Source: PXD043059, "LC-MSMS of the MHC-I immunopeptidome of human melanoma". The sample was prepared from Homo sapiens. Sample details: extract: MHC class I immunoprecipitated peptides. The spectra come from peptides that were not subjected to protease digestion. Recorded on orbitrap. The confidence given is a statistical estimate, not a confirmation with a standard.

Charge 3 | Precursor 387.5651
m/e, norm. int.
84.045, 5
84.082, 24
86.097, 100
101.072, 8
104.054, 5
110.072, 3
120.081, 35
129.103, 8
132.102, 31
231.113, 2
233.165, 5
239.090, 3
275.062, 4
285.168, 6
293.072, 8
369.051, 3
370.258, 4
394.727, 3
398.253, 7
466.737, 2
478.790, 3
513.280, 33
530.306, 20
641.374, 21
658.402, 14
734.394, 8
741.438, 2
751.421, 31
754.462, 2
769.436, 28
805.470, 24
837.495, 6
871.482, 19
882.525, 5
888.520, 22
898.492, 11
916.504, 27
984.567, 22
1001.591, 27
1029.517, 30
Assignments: 132.102 y1 +I, 285.168 b2 +RQ, 398.253 b3 +I, 513.280 b4 +D, 641.374 b5 +K, 769.436 b6 +Q, 916.504 b7 +F, 751.421 b6-H2O, 898.492 b7-H2O, 370.258 a3, 741.438 a6, 84.045 immonium Q-NH3, 84.082 immonium K-NH3, 86.097 immonium L/I, 101.072 immonium Q, 120.081 immonium F
Rank 1: RQIDKQFLI - near certain, 99%
Formula: C53H89N15O14
Precursor error: +1.8 ppm
Cleavages seen: 7 of 8
Organism: Homo sapiens
Neutral mass: 1159.673 Da
Stretches of unproven order: R1-Q2